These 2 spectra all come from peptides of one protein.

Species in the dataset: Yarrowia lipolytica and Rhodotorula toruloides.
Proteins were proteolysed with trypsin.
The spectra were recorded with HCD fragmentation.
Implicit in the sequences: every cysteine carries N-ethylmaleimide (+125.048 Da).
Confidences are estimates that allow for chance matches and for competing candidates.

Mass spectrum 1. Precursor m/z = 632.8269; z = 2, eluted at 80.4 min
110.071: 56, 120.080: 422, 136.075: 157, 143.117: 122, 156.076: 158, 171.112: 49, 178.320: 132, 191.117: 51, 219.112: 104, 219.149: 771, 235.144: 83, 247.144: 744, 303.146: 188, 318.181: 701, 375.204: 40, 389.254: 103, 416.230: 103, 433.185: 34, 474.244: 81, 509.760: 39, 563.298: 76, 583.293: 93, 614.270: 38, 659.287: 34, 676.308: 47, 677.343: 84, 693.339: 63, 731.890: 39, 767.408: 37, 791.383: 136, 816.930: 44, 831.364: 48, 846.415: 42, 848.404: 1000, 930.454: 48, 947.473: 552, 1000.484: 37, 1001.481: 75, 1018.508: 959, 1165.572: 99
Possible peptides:
1) VFAVGNNFLFH (99%)
Explained peaks:
110.071: 56 H immonium, 120.080: 422 F immonium, 136.075: 157 n/a, 143.117: 122 internal AV-CO, 156.076: 158 y1, 171.112: 49 internal AV, 178.320: 132 n/a, 191.117: 51 internal FA-CO, 219.112: 104 internal FA, 219.149: 771 a2, 235.144: 83 n/a, 247.144: 744 b2, 303.146: 188 y2, 318.181: 701 b3, 375.204: 40 internal NFL, 389.254: 103 n/a, 416.230: 103 y3, 433.185: 34 internal GNNF, 474.244: 81 y8++, 509.760: 39 y9++, 563.298: 76 y4, 583.293: 93 y10++, 614.270: 38 n/a, 659.287: 34 n/a, 676.308: 47 n/a, 677.343: 84 y5, 693.339: 63 n/a, 731.890: 39 n/a, 767.408: 37 n/a, 791.383: 136 y6, 816.930: 44 n/a, 831.364: 48 n/a, 846.415: 42 n/a, 848.404: 1000 y7, 930.454: 48 y8-NH3, 947.473: 552 y8, 1000.484: 37 n/a, 1001.481: 75 y9-NH3, 1018.508: 959 y9, 1165.572: 99 y10

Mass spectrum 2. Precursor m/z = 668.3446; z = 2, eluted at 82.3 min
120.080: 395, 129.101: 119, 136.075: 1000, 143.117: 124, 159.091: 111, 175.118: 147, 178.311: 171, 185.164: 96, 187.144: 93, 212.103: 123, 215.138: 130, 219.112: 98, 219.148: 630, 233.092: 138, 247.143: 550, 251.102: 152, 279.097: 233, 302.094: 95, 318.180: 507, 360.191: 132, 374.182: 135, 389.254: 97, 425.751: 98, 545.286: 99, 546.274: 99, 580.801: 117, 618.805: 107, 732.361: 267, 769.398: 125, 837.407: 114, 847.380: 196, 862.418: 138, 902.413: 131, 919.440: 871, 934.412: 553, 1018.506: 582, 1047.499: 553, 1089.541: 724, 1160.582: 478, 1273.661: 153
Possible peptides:
1) VFAVGNNFLFHA (99%)
Explained peaks:
120.080: 395 F immonium, 129.101: 119 n/a, 136.075: 1000 n/a, 143.117: 124 n/a, 159.091: 111 n/a, 175.118: 147 n/a, 178.311: 171 n/a, 185.164: 96 n/a, 187.144: 93 n/a, 212.103: 123 n/a, 215.138: 130 n/a, 219.112: 98 internal FA, 219.148: 630 a2, 233.092: 138 n/a, 247.143: 550 b2, 251.102: 152 n/a, 279.097: 233 n/a, 302.094: 95 n/a, 318.180: 507 b3, 360.191: 132 n/a, 374.182: 135 y3, 389.254: 97 n/a, 425.751: 98 n/a, 545.286: 99 internal FLFH, 546.274: 99 n/a, 580.801: 117 n/a, 618.805: 107 y11++, 732.361: 267 n/a, 769.398: 125 n/a, 837.407: 114 n/a, 847.380: 196 n/a, 862.418: 138 y7, 902.413: 131 y8-NH3, 919.440: 871 y8, 934.412: 553 n/a, 1018.506: 582 y9, 1047.499: 553 n/a, 1089.541: 724 y10, 1160.582: 478 n/a, 1273.661: 153 n/a

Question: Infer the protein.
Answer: Eukaryotic translation initiation factor 3 subunit A (TIF32, A0A511K8Y7, Rhodotorula toruloides).